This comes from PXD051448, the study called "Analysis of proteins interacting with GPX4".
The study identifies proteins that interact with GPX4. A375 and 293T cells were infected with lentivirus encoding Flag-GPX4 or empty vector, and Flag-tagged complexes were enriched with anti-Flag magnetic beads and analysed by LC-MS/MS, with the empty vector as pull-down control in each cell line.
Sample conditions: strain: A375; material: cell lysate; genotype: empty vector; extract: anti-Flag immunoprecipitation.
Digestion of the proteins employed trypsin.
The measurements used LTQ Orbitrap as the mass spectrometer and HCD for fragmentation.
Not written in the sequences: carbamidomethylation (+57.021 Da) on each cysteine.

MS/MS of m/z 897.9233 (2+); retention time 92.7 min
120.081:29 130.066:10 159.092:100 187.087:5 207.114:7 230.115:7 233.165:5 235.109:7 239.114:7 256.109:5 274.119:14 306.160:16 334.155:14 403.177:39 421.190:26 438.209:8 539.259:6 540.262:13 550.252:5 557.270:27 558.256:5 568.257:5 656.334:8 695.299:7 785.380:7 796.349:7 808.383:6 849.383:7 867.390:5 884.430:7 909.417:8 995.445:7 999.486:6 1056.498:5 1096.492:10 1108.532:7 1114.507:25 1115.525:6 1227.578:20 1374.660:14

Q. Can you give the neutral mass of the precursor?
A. 1793.832 Da = 2 × (m/z − 1.00728).

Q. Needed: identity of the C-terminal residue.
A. T, that is, threonine.

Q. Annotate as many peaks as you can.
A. immonium W (159.092); b3-H2O (403.177); immonium F (120.081); y5 (557.270); b3 (421.190); y10 (1114.507); y11 (1227.578); internal WF-CO (306.160); y12 (1374.660); internal SW (274.119); internal WF (334.155); a4 (540.262); y10-H2O (1096.492); y6 (656.334); internal HTAQ (438.209); y2-H2O (230.115); y7 (785.380); b2 (235.109); a2 (207.114); internal HT (239.114); y9 (999.486); y5-H2O (539.259); b4 (568.257); b4-H2O (550.252); internal SW-H2O (256.109)

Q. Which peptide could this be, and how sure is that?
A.
- FSWFIDDVEVHTAQT	near certain

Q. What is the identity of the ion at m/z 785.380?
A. Ion: y7. m/z: 785.380. Corresponds to the last 7 residues (EVHTAQT), charge 1+.